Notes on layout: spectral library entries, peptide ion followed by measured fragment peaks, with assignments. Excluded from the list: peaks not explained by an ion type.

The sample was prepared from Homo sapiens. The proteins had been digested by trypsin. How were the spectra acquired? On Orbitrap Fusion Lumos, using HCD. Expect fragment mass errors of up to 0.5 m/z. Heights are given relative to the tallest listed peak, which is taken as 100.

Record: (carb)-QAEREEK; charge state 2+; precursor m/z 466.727
129.06	19	y1-H2O
144.00	7	a1
147.06	12	y1
172.01	17	b1
226.07	4	b2-NH3
243.03	3	b2
258.13	13	y2-H2O
276.09	13	y2
372.14	4	b3
405.20	2	y3
458.16	100	precursor-H2O++
458.62	35	precursor-NH3++
528.32	2	b4
543.28	3	y4-H2O
561.25	7	y4
562.30	3	y4 isotope
640.25	12	b5-NH3
657.31	9	b5
658.33	4	b5 isotope
690.30	10	y5
743.28	9	y6-H2O
761.35	41	y6
762.32	9	y6 isotope
769.27	17	b6-NH3
770.29	4	b6-NH3 isotope
786.26	12	b6
How sure: probable, 85%